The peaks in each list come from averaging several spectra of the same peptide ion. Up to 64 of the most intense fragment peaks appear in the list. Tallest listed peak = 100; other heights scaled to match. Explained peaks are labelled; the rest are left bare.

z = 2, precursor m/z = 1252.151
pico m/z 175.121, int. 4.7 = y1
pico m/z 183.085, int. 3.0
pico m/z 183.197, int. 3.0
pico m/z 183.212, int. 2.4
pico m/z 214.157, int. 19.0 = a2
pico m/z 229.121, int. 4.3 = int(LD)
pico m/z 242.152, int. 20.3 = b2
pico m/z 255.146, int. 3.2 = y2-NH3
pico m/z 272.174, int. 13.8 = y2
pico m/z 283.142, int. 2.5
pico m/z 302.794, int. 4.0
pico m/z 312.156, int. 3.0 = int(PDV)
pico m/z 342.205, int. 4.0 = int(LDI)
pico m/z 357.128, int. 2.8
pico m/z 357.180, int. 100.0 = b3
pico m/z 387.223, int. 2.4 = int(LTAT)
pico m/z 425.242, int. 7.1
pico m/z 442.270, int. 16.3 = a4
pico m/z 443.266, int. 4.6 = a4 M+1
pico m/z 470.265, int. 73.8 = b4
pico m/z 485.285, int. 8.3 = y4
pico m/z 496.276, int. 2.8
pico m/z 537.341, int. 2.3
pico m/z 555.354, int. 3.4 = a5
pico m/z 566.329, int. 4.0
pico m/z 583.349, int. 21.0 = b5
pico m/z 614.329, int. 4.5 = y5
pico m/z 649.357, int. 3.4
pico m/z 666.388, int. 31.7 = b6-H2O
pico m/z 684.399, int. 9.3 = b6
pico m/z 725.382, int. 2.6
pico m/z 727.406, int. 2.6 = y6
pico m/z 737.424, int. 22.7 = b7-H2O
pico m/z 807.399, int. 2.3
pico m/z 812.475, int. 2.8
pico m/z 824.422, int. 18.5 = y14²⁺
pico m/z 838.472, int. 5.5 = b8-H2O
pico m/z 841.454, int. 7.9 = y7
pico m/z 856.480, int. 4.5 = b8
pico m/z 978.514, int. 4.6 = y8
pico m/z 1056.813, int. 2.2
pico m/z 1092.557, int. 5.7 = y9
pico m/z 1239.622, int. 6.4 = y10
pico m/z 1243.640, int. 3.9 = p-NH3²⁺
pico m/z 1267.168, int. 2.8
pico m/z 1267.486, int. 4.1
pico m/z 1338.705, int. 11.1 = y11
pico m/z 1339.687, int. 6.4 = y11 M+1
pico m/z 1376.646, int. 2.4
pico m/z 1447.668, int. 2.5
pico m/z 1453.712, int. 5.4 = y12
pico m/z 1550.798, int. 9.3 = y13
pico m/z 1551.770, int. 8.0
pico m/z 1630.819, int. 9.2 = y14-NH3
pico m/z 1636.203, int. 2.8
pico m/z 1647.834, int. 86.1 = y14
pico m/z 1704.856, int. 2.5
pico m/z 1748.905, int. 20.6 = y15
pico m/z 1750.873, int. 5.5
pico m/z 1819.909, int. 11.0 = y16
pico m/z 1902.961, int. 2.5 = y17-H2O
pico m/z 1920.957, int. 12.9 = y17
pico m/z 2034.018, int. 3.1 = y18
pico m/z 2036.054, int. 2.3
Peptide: [+57.0215]-ALDILTATPPDVFNHNLENVPR - very strong
Modifications: carbamidomethylation on the N-terminus | Chemical formula: C111H175N31O35 | Matched intensity: 88% | Protein match: Lipoyl synthase (lipA, P60716) | Position in protein: 179-200 | Organism: Escherichia coli | Stretches of unproven order: A1-L2, N19-V20

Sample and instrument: Source organism: Escherichia coli. Fragmentation type: HCD.